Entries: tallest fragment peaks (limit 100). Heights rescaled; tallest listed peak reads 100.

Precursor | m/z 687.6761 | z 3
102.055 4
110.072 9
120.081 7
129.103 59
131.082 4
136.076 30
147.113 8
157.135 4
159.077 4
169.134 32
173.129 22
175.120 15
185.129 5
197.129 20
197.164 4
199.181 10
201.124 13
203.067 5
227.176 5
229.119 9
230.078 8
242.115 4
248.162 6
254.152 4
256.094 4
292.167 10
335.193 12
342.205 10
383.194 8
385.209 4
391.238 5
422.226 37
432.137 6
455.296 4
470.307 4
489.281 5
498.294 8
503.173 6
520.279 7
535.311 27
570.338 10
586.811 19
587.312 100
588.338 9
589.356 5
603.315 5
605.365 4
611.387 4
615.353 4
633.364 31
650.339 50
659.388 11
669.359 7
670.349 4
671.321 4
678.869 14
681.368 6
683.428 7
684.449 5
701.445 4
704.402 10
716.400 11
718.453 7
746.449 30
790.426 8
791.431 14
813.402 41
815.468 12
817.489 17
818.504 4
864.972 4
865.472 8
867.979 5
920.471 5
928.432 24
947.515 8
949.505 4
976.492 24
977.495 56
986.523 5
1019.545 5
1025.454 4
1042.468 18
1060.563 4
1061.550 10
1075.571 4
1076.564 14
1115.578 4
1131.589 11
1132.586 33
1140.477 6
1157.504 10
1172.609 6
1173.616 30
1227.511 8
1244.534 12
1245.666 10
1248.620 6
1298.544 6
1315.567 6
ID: YKVELIASDNDYDISSTK (near certain, 99%)
Calculated mass: 2059.9950 Da | Error: +5.6 ppm | Backbone bonds with an ion: 16 of 17 | Residues whose order the peaks leave open: Y1-K2
Matched peaks: y1-18 at 129.103, y6 at 650.339, y7 at 813.402, y4 at 422.226, b5 at 633.364, b6 at 746.449, immonium Y at 136.076, y5 at 535.311, y8 at 928.432, y9 at 1042.468, b7 at 817.489, y3 at 335.193, y11 at 1244.534, y10 at 1157.504, internal VEL at 342.205, b2 at 292.167, y1 at 147.113, y11-17 at 1227.511, b4 at 520.279, a6 at 718.453, y12 at 1315.567, y2 at 248.162, b11 at 1248.620, y12-17 at 1298.544, y10-17 at 1140.477, internal SDND at 432.137, b9 at 1019.545, b3 at 391.238, a5 at 605.365, y9-17 at 1025.454, b10-18 at 1115.578, b5-18 at 615.353, immonium E at 102.055
Further peaks fit a co-eluting peptide: TVPVGEMAVNISR, 2+, precursor 686.87. Ions: y1 at 175.120, b2 at 201.124, y4 at 489.281, y6 at 659.388, y7 at 790.426, y9 at 976.492, y11 at 1172.609

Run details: Organisms in this study: Nitratidesulfovibrio vulgaris str. Hildenborough and Methanococcus maripaludis S2. Sample conditions: material: whole cells; medium: CCMA medium, anaerobic, 37 °C; time: stationary phase. The sample was digested using trypsin. Fragmentation was carried out by HCD, with Orbitrap Exploris 480 as the instrument.